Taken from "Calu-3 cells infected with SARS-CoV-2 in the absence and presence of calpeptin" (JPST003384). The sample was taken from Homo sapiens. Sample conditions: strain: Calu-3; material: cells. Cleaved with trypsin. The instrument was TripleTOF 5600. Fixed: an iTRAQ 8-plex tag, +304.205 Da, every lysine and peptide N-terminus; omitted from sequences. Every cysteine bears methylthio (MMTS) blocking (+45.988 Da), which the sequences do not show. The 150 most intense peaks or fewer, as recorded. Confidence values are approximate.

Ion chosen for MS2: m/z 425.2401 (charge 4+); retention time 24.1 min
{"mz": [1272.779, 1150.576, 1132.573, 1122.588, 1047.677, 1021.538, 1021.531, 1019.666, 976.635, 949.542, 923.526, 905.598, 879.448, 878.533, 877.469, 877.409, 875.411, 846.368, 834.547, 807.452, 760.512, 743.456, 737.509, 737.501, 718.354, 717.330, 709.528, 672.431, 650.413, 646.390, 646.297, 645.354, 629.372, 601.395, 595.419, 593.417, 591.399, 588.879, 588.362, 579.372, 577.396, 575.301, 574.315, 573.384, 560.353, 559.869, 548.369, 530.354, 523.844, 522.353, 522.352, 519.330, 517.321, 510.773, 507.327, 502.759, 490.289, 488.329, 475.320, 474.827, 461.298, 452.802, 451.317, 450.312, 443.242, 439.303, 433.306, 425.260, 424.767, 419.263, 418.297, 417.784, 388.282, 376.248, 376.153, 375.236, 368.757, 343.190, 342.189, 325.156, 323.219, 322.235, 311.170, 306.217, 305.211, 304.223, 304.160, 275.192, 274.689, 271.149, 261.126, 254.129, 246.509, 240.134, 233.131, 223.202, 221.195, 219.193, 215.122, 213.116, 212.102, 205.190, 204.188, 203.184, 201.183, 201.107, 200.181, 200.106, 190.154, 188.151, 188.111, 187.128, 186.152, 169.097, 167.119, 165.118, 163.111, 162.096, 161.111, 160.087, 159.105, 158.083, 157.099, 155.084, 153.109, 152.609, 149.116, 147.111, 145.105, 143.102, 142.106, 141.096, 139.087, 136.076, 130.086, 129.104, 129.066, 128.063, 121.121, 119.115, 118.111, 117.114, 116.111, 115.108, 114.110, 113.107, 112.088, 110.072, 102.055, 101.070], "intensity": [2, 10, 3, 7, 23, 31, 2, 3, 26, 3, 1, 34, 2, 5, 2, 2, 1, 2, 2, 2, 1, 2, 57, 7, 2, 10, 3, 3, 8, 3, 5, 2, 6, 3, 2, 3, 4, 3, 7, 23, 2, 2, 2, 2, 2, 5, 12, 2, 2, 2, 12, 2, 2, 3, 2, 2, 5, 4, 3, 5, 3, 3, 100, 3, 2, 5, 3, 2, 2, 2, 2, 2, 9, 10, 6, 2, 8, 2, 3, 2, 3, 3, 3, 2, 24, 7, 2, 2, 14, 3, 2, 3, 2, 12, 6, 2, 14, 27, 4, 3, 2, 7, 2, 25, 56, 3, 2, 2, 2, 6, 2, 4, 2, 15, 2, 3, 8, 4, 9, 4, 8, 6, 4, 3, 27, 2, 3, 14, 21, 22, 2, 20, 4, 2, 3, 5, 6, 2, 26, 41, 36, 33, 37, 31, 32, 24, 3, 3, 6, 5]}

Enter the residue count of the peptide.
Its length is 9 residues.

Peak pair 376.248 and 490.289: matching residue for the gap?
Subtraction gives 114.041, which matches the residue mass of asparagine (N) (114.043).

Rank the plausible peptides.
ANRPYDEPK (near certain)

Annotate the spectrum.
immonium E (102.055); immonium R-NH3 (112.088); reporter (113.107); reporter (114.110); reporter (115.108); reporter (116.111); reporter (117.114); reporter (118.111); reporter (119.115); reporter (121.121); immonium Y (136.076); y2++ (274.689); y2++ M+1 (275.192); intact tag (305.211); intact tag M+1 (306.217); b1 (376.248); y1-H2O (433.306); y1 (451.317); b2 (490.289); b6-NH3++ (502.759); y2 (548.369); b3-NH3 (629.372); b3 (646.390); b6 (1021.538); a7 (1122.588); b7-H2O (1132.573); b7 (1150.576)